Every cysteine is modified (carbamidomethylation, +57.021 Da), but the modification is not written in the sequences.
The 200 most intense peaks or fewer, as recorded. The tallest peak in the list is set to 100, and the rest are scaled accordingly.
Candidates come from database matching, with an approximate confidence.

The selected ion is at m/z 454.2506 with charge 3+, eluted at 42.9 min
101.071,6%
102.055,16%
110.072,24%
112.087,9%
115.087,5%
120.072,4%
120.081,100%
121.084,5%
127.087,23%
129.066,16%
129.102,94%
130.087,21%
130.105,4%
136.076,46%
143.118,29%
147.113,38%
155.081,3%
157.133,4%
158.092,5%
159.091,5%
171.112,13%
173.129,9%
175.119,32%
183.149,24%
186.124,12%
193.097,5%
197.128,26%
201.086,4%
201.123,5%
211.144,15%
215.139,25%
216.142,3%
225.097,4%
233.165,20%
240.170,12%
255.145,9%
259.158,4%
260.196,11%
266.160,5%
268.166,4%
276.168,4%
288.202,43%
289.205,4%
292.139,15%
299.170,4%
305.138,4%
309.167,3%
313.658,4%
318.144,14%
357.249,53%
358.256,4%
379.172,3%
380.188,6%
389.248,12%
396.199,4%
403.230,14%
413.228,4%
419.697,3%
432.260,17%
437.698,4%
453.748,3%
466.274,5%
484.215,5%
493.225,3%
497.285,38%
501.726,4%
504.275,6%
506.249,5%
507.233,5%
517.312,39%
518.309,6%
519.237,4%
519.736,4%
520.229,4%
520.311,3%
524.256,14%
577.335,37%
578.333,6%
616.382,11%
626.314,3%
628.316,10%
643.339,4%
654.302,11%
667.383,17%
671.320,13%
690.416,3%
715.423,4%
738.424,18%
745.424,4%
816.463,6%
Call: K[Carbamyl]HSQFIGYPIK
Chance of being right: 0.75
Alternatives: [Carbamyl]-KHSQFIGYPIK (0.15)
Protein match: Histidine kinase/HSP90-like ATPase domain-containing protein (DPMN_094843, A0A9D4L5F0)
Residues: 203-213
Observed mass: 1359.730 Da
Identified fragments, taking the likeliest candidate:
immonium Q	101.071
immonium H	110.072
immonium F	120.081
immonium F M+1	121.084
y1-H2O	129.102
y1-NH3	130.087
y1-H2O M+1	130.105
immonium Y	136.076
y1	147.113
y2	260.196
b2-NH3	292.139
b2	309.167
GYP internal	318.144
y3	357.249
y3 M+1	358.256
b3-NH3	379.172
b3	396.199
b4-H2O	506.249
b4-NH3	507.233
y4	520.311
b4	524.256
y5	577.335
y5 M+1	578.333
b5-NH3	654.302
b5	671.320
y6	690.416

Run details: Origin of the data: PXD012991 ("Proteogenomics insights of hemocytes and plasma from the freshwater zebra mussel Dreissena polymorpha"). The biological source of the sample is Dreissena polymorpha. The digest was prepared with trypsin. Acquisition was done on Q Exactive.